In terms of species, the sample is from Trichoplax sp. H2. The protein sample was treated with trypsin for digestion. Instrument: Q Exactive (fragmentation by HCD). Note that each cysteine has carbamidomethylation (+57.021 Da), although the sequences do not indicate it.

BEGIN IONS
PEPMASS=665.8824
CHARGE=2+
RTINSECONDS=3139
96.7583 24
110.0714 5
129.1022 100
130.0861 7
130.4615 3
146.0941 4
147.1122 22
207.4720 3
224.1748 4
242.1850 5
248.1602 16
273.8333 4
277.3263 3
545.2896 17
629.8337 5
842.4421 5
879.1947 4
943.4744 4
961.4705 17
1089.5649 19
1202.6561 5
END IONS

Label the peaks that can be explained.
[(147.11, "y1"), (248.16, "y2"), (961.47, "y8"), (1089.56, "y9"), (545.29, "y9^2"), (1202.66, "y10"), (242.19, "b2"), (129.10, "y1-H2O"), (130.09, "y1-NH3"), (943.47, "y8-H2O"), (224.17, "b2-H2O")]

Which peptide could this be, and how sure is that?
KLKEDEVQLTK
Confidence in the match: 99%

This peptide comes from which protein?
Calponin-homology (CH) domain-containing protein (TRIADDRAFT_58054, B3S2K1, Trichoplax adhaerens), residues 356 to 366.